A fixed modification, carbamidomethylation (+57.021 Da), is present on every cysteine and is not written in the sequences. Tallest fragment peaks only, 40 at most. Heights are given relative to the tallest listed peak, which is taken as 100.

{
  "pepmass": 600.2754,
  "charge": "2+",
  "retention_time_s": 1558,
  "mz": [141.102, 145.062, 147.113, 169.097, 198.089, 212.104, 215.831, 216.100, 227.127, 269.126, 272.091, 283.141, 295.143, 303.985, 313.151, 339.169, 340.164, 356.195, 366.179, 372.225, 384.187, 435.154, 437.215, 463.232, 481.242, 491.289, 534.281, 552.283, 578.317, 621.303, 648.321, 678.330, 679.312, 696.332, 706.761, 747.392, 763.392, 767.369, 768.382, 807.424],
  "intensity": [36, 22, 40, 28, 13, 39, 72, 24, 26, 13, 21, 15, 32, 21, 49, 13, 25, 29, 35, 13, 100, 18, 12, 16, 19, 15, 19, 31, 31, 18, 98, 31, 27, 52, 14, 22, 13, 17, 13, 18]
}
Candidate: DSSYVPTSSEK (90%)
PTMs: none
Calculated monoisotopic mass: 1198.5354 Da
Error: +0.7 ppm
Explained intensity: 17%
Taxon: Danio rerio
Order not shown by the fragments: D1-Y4, P6-E10
Marked peaks: y6 (648.321), y1 (147.113), y7 (747.392), b3-18 (272.091), b4-18 (435.154)

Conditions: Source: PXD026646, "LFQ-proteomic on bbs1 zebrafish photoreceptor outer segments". The specimen is from Danio rerio. The sample: material: photoreceptor outer segments (retina); genotype: bbs1 knockout; time: adult, 5 months; extract: sucrose gradient enriched outer segments. Digestion of the proteins employed trypsin. Acquired on Q Exactive HF with HCD.